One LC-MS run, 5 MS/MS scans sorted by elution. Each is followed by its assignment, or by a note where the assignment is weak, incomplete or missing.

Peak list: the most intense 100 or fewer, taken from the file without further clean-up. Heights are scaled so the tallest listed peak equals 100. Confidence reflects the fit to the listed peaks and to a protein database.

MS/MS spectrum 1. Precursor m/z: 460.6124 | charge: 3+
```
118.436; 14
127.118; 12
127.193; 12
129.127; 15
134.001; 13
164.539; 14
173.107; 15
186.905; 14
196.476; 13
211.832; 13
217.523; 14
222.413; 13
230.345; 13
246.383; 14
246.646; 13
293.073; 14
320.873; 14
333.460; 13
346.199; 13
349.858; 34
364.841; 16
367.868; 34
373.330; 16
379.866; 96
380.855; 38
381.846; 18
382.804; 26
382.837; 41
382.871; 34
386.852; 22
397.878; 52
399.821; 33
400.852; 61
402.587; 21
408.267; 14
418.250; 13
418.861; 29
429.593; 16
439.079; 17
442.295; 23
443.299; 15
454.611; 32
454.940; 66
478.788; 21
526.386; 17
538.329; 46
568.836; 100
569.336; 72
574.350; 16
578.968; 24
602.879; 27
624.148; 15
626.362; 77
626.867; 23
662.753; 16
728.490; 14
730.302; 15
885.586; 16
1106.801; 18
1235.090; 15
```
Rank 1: unknown

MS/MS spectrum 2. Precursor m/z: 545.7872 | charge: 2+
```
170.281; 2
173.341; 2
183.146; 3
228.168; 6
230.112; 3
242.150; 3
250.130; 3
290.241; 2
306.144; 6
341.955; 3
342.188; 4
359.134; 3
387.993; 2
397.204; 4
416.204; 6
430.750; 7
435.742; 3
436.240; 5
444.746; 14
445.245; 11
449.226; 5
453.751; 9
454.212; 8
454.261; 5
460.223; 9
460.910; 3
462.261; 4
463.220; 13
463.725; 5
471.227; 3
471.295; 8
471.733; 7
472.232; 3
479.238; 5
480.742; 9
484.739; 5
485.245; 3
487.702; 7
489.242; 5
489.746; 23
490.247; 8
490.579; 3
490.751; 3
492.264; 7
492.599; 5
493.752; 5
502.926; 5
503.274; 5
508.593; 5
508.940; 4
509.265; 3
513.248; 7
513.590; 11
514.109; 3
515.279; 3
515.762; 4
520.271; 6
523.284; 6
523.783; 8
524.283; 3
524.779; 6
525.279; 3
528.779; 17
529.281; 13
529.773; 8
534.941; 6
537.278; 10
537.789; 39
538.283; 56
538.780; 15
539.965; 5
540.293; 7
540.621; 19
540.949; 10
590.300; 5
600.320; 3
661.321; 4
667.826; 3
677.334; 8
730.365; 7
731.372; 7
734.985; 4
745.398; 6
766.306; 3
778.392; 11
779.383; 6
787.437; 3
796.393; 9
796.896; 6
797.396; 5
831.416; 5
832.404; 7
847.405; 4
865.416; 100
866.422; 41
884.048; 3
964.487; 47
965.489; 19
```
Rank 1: unknown

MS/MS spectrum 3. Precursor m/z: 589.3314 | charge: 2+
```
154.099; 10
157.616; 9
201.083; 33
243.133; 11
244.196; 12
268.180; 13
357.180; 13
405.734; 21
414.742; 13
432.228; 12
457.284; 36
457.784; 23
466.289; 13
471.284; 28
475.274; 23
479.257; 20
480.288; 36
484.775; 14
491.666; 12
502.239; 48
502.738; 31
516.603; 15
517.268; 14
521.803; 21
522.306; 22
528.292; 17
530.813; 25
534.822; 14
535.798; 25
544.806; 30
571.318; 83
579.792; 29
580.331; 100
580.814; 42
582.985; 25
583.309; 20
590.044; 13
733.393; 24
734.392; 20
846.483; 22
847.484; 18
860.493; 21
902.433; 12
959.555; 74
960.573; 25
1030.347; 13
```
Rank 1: unassigned

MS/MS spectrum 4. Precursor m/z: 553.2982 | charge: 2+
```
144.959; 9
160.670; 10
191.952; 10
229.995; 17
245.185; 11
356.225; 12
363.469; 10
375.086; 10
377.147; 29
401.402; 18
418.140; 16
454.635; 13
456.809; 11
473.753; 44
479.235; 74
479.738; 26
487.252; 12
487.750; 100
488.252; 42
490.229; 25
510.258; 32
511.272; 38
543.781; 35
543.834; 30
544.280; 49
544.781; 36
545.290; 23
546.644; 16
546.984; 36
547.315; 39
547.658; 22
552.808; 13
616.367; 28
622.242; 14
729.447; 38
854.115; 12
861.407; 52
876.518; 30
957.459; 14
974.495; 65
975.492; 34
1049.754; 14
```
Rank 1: NDFINKELI
Certainty: 90%
Matched intensity: 50%; Stretches of unproven order: N1-D2, N5-E7
What each peak is: 245.185 y2, 356.225 y6-H2O++, 377.147 b3, 479.235 b8-NH3++, 479.738 b8-NH3++ isotope, 487.750 b8++, 488.252 b8++ isotope, 490.229 b4, 616.367 y5, 729.447 y6, 861.407 b7, 876.518 y7, 957.459 b8-NH3, 974.495 b8, 975.492 b8 isotope

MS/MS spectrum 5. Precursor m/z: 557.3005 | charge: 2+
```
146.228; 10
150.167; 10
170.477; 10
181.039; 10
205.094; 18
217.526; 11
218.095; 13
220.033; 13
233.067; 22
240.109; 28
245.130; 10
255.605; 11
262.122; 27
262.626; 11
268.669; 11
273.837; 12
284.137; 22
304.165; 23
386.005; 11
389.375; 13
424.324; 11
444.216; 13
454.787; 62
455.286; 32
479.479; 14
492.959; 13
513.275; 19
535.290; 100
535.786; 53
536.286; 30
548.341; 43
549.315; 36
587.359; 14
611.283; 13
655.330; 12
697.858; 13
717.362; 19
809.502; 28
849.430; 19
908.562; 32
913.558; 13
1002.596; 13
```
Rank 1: not identified

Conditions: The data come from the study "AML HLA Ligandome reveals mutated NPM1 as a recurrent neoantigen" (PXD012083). In terms of species, the sample is from Homo sapiens. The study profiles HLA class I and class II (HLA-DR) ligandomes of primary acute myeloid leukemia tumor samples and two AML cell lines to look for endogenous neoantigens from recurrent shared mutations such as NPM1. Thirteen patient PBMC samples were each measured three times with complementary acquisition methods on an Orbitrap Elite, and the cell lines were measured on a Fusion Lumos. The sample: material: peripheral blood mononuclear cells; clinical group: acute myeloid leukemia; extract: HLA-bound peptides (immunoprecipitation). Protease treatment was omitted before the peptides were measured. Tandem mass spectra were obtained by CID.